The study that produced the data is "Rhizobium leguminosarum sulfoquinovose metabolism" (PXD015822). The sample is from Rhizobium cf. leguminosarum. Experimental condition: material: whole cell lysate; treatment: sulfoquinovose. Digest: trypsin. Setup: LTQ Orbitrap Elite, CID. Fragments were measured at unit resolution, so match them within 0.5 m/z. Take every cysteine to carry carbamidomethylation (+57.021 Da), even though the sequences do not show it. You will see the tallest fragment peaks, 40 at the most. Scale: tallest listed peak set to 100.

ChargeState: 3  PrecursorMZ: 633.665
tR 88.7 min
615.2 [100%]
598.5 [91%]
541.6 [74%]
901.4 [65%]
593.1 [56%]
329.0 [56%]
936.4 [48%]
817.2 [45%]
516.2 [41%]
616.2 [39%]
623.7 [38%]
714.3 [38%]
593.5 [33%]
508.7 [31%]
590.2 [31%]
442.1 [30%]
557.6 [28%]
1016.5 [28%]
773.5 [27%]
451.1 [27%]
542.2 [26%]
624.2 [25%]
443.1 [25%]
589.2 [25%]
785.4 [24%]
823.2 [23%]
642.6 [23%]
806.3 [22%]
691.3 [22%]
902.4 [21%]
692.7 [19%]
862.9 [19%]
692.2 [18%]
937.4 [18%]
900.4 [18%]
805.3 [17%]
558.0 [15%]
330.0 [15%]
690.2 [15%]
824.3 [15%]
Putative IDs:
#1 VHFSSQMPAEAVVDLLR - 99%
PTMs: none
Formula: C84H135N23O25S
Theoretical neutral mass: 1897.9720 Da
Share of listed intensity explained: 41%
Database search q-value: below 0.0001
Order taken from the database: H2-M7, P8-E10, D14-L15
Marked peaks: 615.2 y5, 541.6 y10(2+), 593.1 b11(2+), 817.2 b7, 516.2 y4, 616.2 y5 M+1, 714.3 y6, 557.6 b10(2+), 785.4 y7, 642.6 b12(2+), 806.3 b15(2+), 692.7 b13(2+), 862.9 b16(2+), 900.4 y16(2+)